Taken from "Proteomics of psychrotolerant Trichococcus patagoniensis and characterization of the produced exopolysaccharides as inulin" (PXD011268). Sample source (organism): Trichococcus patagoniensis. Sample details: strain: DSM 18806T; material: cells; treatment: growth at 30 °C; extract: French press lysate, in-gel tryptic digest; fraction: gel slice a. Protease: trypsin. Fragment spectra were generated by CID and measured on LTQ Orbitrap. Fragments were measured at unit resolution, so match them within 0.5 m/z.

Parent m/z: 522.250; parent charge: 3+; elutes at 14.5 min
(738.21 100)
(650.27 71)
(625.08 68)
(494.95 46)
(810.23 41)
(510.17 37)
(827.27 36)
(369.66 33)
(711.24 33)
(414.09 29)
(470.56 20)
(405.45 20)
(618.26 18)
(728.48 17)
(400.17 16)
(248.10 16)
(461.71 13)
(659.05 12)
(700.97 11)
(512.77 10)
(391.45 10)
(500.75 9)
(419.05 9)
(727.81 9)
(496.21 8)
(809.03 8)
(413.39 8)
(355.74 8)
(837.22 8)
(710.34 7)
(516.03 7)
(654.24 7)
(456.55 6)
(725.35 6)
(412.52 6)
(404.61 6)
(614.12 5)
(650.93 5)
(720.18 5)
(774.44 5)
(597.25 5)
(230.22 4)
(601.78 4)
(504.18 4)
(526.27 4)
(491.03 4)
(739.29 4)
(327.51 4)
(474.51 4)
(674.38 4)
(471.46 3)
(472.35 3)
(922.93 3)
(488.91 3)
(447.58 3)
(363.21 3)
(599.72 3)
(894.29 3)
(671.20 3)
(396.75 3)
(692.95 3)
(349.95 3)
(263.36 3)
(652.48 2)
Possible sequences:
- QEREAGGVLDM(+15.99)DTK, probability 99%
PTMs: oxidation on M11; Formula: C62H105N19O26S; Cleavages seen: 8 of 13; Observed mass: 1563.728 Da
Annotated peaks: {"738.21": "y6", "650.27": "b12-H2O(2+)", "625.08": "y5", "510.17": "y4", "827.27": "b8", "369.66": "y6(2+)", "414.09": "b3 or b8(2+)", "470.56": "b9(2+)", "248.10": "y2", "461.71": "b9-H2O(2+)", "659.05": "b12(2+)", "419.05": "y7(2+)", "355.74": "b7-H2O(2+)", "837.22": "y7", "614.12": "b5", "720.18": "y6-H2O", "601.78": "b11(2+)", "739.29": "y6 13C", "447.58": "y8(2+)", "363.21": "y3", "894.29": "y8", "671.20": "b6"}